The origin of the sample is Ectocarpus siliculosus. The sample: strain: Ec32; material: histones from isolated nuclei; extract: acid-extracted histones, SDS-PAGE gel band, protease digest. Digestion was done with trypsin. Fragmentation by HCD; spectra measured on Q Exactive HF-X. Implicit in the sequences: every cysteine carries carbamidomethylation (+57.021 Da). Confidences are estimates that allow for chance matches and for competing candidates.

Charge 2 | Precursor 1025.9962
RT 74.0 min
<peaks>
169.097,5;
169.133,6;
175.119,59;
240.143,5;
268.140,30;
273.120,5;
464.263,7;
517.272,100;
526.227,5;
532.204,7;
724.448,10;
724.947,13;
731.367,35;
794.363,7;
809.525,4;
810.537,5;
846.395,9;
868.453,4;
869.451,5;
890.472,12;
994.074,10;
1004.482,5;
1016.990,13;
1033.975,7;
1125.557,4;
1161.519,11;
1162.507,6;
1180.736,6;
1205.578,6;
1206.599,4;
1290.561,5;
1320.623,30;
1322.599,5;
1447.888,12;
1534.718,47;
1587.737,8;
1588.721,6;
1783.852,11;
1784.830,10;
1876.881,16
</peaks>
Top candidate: [Gln->pyro-Glu]-QRPVPSIEWEDVDGAVDR
Probability: 90%
Lower-ranked matches: none close
Chemical formula: C89H135N25O31
Monoisotopic mass: 2049.9756 Da
Precursor error: +1.1 ppm
Taxon: Ectocarpus siliculosus
Measured neutral mass: 2049.978 Da
Order not fixed by the main ion series: Q1-R2, P3-V4, P5-I7, W9-E10, V12-D13, G14-D17
Fragment assignments: {"517.272": "y5", "175.119": "y1", "1534.718": "b13", "731.367": "y7", "268.140": "b2", "1320.623": "b11", "1876.881": "b17", "1016.990": "prec-H2O++", "890.472": "b8", "1783.852": "y16", "1161.519": "y10", "846.395": "y8", "1587.737": "y14", "794.363": "y14++", "464.263": "b4", "1290.561": "y11", "273.120": "y2-NH3", "240.143": "a2"}